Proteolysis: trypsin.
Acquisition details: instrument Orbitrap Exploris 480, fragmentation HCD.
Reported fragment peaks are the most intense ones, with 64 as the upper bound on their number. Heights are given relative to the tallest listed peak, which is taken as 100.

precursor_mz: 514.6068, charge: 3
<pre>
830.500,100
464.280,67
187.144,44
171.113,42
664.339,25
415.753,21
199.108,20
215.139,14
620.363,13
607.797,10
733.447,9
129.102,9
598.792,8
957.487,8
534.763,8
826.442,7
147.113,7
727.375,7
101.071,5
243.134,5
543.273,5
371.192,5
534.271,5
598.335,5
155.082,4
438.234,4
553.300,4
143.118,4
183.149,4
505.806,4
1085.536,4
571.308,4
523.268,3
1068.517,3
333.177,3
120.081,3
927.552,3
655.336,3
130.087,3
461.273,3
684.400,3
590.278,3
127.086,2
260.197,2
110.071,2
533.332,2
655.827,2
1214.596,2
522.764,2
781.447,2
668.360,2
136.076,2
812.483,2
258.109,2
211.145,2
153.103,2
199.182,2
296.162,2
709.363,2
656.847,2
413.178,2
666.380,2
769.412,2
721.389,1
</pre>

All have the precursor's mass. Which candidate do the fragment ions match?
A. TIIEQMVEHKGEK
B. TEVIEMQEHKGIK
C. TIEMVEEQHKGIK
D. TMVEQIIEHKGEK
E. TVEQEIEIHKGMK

Chosen: A (TIIEQMVEHKGEK).

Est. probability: 0.99
Explained peaks:
187.144: a2
664.339: y11 2+
215.139: b2
607.797: y10 2+
129.102: y1-H2O
598.792: y10-H2O 2+
957.487: y8
534.763: y9-NH3 2+
826.442: y7
147.113: y1
727.375: y6
101.071: Imm-Q
543.273: y9 2+
371.192: internal IEQ
534.271: y9-H2O 2+
598.335: y5
1085.536: y9
1068.517: y9-NH3
333.177: y3
655.336: y11-H2O 2+
130.087: y1-NH3
461.273: y4
110.071: Imm-H
655.827: y11-NH3 2+
1214.596: y10
709.363: y6-H2O
Further peaks fit a co-eluting peptide: TPPLSSSVLK, 2+, precursor 514.81. Ions: b2 199.108, y2 260.197, b3 296.162, y5 533.332, y6 620.363, y7 733.447, b8 769.412, y8 830.500, y9 927.552